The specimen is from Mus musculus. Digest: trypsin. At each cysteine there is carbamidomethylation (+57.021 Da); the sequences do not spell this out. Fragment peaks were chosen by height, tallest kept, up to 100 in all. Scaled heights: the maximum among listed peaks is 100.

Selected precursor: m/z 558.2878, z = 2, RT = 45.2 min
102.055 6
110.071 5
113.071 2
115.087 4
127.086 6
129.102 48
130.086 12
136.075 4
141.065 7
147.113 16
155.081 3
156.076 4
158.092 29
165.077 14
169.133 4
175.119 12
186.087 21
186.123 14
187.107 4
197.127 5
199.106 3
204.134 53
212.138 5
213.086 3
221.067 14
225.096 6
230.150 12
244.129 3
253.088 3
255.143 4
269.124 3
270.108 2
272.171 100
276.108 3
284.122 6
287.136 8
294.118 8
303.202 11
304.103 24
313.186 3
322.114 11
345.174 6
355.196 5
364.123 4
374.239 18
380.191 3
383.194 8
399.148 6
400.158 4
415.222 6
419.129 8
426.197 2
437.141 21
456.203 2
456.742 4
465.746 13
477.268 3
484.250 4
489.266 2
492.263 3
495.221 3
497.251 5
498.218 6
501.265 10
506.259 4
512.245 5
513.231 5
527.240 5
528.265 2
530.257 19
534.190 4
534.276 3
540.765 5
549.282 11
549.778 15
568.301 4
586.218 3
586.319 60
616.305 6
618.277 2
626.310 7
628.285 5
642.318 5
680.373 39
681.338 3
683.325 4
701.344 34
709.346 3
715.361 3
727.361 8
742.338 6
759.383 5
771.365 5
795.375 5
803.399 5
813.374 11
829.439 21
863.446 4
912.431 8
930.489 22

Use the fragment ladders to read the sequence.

With a charge of 2+, the precursor at m/z 558.2878 amounts to 1114.561 Da as a neutral molecule.

y series | from C-terminus | start H2O + H+ (19.018):
y1 147.113: +128.095 = K
y2 204.134: +57.021 = G
y3 303.202: +99.068 = V
y4 374.239: +71.037 = A
y5 489.266: +115.027 = D
y6 586.319: +97.053 = P
y7 701.344: +115.025 = D
y8 829.439: +128.095 = K
y9 930.489: +101.050 = T
Intact peptide (MH+) less the final y ion: 185.08 = a gap, perhaps A + N, or G + Q

b ions: N-terminus first, starting mass one proton (1.007):
b2 186.087: +185.080 = a gap, perhaps A + N, or G + Q
b3 287.136: +101.049 = T
b5 530.257: +243.121 = a gap, perhaps D + K, or R + S
b7 742.338: +212.081 = a gap, perhaps D + P
b8 813.374: +71.036 = A
b9 912.431: +99.057 = V
MH+ - H2O - last b ion: 185.13 = a gap, perhaps G + K

From these steps alone: <185.080>TKDPDAVGK.

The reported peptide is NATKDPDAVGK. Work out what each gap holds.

NA accounts for the 185.080 gap (calc. 185.080).
The whole peptide comes to 1114.562 Da, against 1114.561 measured.

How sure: firm, 99%
Peak labels: y1-H2O (129.102) | y1-NH3 (130.086) | y1 (147.113) | a2 (158.092) | b2 (186.087) | y2-H2O (186.123) | y2-NH3 (187.107) | y2 (204.134) | internal-TK-H2O (212.138) | internal-DP (213.086) | internal-TK (230.150) | internal-KD (244.129) | b3-H2O (269.124) | b3-NH3 (270.108) | internal-PDA (284.122) | b3 (287.136) | y3 (303.202) | internal-TKD (345.174) | y4 (374.239) | internal-PDAV (383.194) | internal-DPDA (399.148) | y9-H2O²⁺ (456.742) | y9²⁺ (465.746) | y5 (489.266) | y10-H2O²⁺ (492.263) | y10²⁺ (501.265) | b5-H2O (512.245) | b5-NH3 (513.231) | b5 (530.257) | p-H2O²⁺ (549.282) | p-NH3²⁺ (549.778) | y6 (586.319) | y7 (701.344) | b7 (742.338) | b8 (813.374) | y8 (829.439) | b9 (912.431) | y9 (930.489)